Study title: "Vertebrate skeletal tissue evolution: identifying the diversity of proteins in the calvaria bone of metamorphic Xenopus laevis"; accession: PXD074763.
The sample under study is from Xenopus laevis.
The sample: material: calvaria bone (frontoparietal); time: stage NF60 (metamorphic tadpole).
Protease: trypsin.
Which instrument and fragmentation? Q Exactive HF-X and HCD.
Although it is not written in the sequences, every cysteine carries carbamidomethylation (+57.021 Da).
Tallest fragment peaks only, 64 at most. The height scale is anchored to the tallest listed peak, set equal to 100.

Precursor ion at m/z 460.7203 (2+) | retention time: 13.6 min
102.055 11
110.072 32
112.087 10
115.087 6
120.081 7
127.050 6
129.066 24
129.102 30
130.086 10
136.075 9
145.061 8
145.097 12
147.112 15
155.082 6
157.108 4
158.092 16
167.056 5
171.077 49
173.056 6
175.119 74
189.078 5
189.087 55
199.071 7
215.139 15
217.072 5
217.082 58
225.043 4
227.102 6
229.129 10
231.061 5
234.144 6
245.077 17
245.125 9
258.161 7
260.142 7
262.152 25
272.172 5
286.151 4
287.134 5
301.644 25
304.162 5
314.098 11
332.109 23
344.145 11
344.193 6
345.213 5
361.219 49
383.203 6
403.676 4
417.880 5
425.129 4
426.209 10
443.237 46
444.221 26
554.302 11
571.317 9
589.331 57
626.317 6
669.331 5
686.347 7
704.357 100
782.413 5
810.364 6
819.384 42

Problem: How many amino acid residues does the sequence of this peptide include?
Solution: 8 amino acid residues.

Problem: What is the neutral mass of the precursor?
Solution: Neutral mass = 2 × (m/z − 1.00728) = 919.426 Da.

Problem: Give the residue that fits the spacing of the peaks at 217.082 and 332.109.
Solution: For a gap of 115.027, the match is aspartate (D), with residue mass 115.027.

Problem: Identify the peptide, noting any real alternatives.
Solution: TDDEVVSR (prob. 0.99)

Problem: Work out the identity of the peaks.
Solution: y1 175.12; y2 262.15; y3 361.22; y5 589.33; y6 704.36; y7 819.38; b2 217.08; b3 332.11; y1-H2O 157.11; y1-NH3 158.09; y2-NH3 245.13; y3-NH3 344.19; y5-H2O 571.32; y6-H2O 686.35; b2-H2O 199.07; b3-H2O 314.10; a2 189.09; internal DD 231.06; internal DE 245.08; internal DEV 344.15; E immonium 102.06; R-NH3 immonium 112.09

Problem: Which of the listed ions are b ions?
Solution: b2 and b3.

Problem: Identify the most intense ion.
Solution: The m/z 704.357 peak is y6, meaning the last 6 residues (DEVVSR), charge 1+.

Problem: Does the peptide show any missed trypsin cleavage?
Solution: No site was missed.